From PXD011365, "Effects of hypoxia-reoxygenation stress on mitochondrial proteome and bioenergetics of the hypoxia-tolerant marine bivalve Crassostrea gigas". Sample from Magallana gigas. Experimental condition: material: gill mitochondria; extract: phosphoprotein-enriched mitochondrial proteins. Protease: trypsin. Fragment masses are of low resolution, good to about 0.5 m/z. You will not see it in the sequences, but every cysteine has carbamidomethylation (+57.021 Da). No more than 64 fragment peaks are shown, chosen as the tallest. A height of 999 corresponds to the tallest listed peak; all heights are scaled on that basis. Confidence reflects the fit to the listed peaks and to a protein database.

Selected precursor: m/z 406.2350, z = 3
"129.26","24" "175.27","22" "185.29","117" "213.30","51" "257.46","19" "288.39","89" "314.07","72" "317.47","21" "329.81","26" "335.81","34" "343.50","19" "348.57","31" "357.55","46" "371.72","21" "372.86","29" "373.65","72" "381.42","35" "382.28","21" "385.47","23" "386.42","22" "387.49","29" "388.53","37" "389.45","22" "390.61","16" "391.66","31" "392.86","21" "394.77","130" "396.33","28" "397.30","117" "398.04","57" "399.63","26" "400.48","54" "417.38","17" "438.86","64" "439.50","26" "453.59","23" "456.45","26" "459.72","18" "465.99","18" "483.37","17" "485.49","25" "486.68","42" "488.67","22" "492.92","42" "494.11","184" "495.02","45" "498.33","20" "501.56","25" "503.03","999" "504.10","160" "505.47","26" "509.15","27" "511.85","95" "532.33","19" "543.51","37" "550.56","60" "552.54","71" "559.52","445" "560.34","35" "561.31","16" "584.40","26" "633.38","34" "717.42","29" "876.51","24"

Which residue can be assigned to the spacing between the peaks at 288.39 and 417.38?
They sit 128.99 apart, and that matches glutamate (E) (residue mass 129.04).

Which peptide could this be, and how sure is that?
VLKDKESELR
Conf.: very high

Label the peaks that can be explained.
y1 (175.27) | y2 (288.39) | y3 (417.38) | y5 (633.38) | y5^2 (317.47) | y6^2 (381.42) | y7 (876.51) | y7^2 (438.86) | y8^2 (503.03) | y9^2 (559.52) | b2 (213.30) | b5 (584.40) | y8-18^2 (494.11) | a2 (185.29)